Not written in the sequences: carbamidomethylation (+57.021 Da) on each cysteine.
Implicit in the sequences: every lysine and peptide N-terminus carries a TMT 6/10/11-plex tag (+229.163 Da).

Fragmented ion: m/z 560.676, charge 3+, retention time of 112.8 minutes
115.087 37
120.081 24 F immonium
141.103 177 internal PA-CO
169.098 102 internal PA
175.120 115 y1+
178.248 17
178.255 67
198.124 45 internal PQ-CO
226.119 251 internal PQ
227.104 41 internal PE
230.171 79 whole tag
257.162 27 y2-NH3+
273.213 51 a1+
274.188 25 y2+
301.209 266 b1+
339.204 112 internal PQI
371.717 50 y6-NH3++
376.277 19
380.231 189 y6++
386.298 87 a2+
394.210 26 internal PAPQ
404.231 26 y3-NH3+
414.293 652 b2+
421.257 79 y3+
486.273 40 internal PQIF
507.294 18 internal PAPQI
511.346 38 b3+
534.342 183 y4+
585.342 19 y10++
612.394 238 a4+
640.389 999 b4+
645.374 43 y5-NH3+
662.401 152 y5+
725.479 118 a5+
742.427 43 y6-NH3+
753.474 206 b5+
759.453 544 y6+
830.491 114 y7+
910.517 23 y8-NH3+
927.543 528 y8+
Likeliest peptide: ALPEIPAPQIFVR
ID confidence: near certain
Competing matches: none close
Molecular formula: C77[13C]4H131N18[15N]O19; Theoretical neutral mass: 1678.9973 Da; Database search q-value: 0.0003; Organism: Desulfitobacterium hafniense; Neutral mass: 1679.006 Da; Order taken from the database: none

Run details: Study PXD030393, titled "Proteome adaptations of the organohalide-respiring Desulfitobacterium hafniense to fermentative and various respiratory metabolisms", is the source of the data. Source organism: Desulfitobacterium hafniense DCB-2. Experimental condition: strain: DCB-2; material: cells; extract: OFF-Gel peptide fraction; fraction: 05. Proteolytic enzyme: trypsin. Note that the data were acquired on Orbitrap Fusion Lumos with HCD fragmentation.